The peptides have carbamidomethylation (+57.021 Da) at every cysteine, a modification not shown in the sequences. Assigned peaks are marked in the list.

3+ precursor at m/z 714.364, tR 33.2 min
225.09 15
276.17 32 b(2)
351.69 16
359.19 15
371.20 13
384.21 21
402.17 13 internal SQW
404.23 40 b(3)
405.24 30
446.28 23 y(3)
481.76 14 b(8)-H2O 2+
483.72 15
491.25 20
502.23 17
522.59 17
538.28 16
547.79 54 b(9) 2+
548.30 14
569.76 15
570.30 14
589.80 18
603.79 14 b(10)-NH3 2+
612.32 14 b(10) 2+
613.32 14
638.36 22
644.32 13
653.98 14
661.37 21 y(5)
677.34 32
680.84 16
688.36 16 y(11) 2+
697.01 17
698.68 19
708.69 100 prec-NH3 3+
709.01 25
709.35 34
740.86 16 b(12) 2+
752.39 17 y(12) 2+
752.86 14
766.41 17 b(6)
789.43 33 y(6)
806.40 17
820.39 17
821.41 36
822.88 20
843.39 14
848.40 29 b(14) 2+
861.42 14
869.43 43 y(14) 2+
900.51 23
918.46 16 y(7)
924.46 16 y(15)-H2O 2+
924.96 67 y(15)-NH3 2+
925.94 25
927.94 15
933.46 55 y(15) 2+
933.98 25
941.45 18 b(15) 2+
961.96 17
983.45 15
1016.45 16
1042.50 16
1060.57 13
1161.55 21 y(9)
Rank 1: FKQPHQTLNEEQSQWIK, confident, 99%
Modifications: none | Molecular formula: C96H145N27O29 | Calculated mass: 2140.0702 Da | Share of listed intensity explained: 48% | Protein match: THO complex subunit 1 (EDS130_LOCUS12336, A0A814D6H7) | Protein positions: 338-354 | Stretches of unproven order: F1-K2, P4-H5, T7-L8, S13-Q14, I16-K17

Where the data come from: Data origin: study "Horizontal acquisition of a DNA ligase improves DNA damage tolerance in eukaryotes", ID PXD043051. Species of origin: Adineta vaga. Conditions of this sample: material: whole animal soluble protein extract. The proteins were cleaved with trypsin. Measurements were performed with timsTOF Pro as the instrument.